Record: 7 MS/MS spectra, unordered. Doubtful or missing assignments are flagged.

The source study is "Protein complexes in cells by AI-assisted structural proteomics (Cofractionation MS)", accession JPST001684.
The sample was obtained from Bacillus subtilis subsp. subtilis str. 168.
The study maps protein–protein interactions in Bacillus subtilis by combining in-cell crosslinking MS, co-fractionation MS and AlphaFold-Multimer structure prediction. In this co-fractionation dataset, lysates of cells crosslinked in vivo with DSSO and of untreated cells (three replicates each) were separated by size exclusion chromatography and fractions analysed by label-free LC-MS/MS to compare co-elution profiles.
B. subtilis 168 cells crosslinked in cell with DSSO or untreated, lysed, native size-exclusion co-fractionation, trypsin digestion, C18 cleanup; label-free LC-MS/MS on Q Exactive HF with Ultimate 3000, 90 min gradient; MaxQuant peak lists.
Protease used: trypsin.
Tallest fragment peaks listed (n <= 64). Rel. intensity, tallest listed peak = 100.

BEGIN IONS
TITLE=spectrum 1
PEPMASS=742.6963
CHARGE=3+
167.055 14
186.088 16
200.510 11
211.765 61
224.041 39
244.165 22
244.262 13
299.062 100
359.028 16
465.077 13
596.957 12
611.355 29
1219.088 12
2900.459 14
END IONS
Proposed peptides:
  GQATAANTATENAQTNAPQAAPK	60%
Assigned peaks: 186.088 is b2, 244.165 is y2, 611.355 is y6

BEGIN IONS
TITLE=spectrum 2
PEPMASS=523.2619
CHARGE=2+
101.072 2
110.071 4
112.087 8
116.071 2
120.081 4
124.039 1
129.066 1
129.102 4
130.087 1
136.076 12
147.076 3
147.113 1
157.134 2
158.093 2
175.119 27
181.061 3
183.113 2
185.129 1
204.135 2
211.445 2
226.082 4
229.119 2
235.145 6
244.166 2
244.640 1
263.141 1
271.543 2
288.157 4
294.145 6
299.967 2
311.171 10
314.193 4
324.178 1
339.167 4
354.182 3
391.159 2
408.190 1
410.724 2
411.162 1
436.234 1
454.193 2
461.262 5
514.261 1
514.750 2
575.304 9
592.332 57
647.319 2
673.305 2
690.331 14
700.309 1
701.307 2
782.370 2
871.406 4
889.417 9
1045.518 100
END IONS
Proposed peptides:
  [Gln->pyro-Glu]-QNIDNFRR	99%
Precursor error: -0.8 ppm | Residues the ladder does not order: Q1-N2, N5-R7
Assigned peaks: 101.072 is immonium Q, 112.087 is immonium R-NH3, 120.081 is immonium F, 158.093 is y1-NH3, 175.119 is y1, 226.082 is b2, 229.119 is internal-ID, 288.157 is y4-NH3²⁺, 311.171 is a3, 314.193 is y2-NH3, 339.167 is b3, 354.182 is y5²⁺, 410.724 is y6²⁺, 454.193 is b4, 461.262 is y3-NH3, 514.261 is parent-H2O²⁺, 514.750 is parent-NH3²⁺, 575.304 is y4-NH3, 592.332 is y4, 690.331 is y5-NH3, 871.406 is b7, 1045.518 is parent

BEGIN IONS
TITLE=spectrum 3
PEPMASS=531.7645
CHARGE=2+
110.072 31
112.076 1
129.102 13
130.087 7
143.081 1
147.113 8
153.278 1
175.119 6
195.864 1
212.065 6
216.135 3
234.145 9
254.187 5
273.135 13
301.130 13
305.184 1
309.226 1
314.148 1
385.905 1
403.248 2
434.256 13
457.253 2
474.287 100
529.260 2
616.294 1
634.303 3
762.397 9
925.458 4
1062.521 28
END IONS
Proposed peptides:
  HYKEEAASK	99%
Precursor error: +0.3 ppm | Residues the ladder does not order: E4-A6
Assigned peaks: 110.072 is immonium H, 129.102 is y1-H2O, 130.087 is y1-NH3, 147.113 is y1, 216.135 is y2-H2O, 234.145 is y2, 273.135 is a2, 301.130 is b2, 305.184 is y3, 616.294 is y6-H2O, 634.303 is y6, 762.397 is y7, 925.458 is y8, 1062.521 is parent

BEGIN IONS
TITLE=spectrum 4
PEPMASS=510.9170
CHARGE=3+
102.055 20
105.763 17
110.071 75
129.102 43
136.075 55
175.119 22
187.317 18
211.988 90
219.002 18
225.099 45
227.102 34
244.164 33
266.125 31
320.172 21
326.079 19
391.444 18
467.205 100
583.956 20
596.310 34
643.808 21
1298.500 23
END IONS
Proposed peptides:
  RYM[Oxidation]PEELSHQPK	90%
Precursor error: -0.3 ppm | Residues the ladder does not order: R1-Y2, P4-L7, S8-Q10, P11-K12
Assigned peaks: 102.055 is immonium E, 110.071 is immonium H, 129.102 is y1-H2O, 136.075 is immonium Y, 225.099 is b3-H2O²⁺, 227.102 is internal-PE, 244.164 is y2, 266.125 is internal-HQ, 320.172 is b2, 467.205 is b3, 596.310 is y5

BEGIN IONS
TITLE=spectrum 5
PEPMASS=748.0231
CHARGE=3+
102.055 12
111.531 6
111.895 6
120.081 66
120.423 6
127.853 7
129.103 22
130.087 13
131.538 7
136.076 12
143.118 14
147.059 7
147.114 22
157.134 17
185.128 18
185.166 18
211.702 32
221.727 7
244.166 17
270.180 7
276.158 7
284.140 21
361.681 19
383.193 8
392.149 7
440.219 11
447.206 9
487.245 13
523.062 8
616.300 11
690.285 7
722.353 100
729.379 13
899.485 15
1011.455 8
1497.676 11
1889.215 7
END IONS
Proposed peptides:
  LAESLSASGEFEDAIPWYEK	60%
Assigned peaks: 102.055 is immonium E, 120.081 is immonium F, 129.103 is y1-H2O, 130.087 is y1-NH3, 136.076 is immonium Y, 147.114 is y1, 157.134 is a2, 185.128 is b2, 276.158 is y2, 284.140 is internal-PW, 361.681 is y5²⁺, 383.193 is b4-H2O, 392.149 is internal-FED, 447.206 is internal-PWY, 722.353 is y5

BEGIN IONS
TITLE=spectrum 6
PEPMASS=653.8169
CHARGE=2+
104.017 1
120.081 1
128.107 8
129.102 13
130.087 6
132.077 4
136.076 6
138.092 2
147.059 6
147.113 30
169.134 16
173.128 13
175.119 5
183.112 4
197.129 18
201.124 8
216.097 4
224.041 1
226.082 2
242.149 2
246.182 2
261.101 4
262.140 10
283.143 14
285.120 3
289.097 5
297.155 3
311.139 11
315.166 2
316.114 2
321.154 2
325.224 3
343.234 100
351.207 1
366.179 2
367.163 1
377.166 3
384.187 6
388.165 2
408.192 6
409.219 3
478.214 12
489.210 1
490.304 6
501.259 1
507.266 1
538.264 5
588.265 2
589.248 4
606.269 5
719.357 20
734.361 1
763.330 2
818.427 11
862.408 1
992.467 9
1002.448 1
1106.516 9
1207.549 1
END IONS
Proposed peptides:
  VTNC[+71.0371]VLQTDDK	90%
Assigned peaks: 129.102 is y1-H2O, 130.087 is y1-NH3, 147.113 is y1, 173.128 is a2, 183.112 is b2-H2O, 201.124 is b2, 262.140 is y2, 297.155 is b3-H2O, 315.166 is b3, 377.166 is y3, 388.165 is internal-NC[+71.0371]V, 478.214 is y4, 489.210 is b4, 588.265 is y5-H2O, 589.248 is y5-NH3, 606.269 is y5, 719.357 is y6, 818.427 is y7, 992.467 is y8, 1106.516 is y9, 1207.549 is y10

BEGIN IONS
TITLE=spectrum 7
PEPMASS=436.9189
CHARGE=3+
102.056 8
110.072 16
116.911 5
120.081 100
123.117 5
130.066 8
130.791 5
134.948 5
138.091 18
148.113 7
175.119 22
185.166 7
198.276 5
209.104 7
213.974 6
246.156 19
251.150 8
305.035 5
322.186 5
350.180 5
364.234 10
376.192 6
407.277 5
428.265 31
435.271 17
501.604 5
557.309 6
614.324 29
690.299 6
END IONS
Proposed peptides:
  SAGFFALGLAKAR	60%
Assigned peaks: 120.081 is immonium F, 175.119 is y1, 246.156 is y2, 428.265 is y4-NH3